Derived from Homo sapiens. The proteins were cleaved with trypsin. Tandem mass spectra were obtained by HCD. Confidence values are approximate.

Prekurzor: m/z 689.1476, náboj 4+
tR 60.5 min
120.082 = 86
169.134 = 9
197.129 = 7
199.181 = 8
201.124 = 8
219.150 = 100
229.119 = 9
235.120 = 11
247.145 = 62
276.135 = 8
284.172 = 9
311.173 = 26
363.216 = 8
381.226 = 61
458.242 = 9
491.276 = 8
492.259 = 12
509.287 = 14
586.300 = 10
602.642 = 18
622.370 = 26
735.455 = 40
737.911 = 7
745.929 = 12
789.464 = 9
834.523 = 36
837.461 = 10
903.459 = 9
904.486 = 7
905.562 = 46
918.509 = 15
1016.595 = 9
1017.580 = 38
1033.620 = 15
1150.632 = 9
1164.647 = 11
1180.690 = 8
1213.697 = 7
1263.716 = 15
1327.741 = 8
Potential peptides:
* VFVESVLRYGLPVNFQAVLLQPHK 99%
Molecular formula: C131H205N33O32
Theoretical neutral mass: 2752.5428 Da
Backbone bonds with an ion: 13 of 23
From protein: V-type proton ATPase subunit C 2 (ATP6V1C2, Q8NEY4)
Assignments:
* 120.082 = imm. F
* 169.134 = internal-PV-CO
* 197.129 = internal-PV
* 201.124 = internal-VE-CO
* 219.150 = a2
* 229.119 = internal-VE
* 235.120 = internal-PH
* 247.145 = b2
* 276.135 = internal-FQ
* 284.172 = y2
* 311.173 = internal-PVN
* 363.216 = y3-H2O
* 381.226 = y3
* 458.242 = internal-PVNF
* 491.276 = y4-H2O
* 492.259 = y4-NH3
* 509.287 = y4
* 586.300 = internal-PVNFQ
* 622.370 = y5
* 735.455 = y6
* 745.929 = y13++
* 834.523 = y7
* 905.562 = y8
* 1016.595 = y9-NH3
* 1033.620 = y9
* 1150.632 = b10
* 1180.690 = y10
* 1263.716 = b11
* 1327.741 = y23++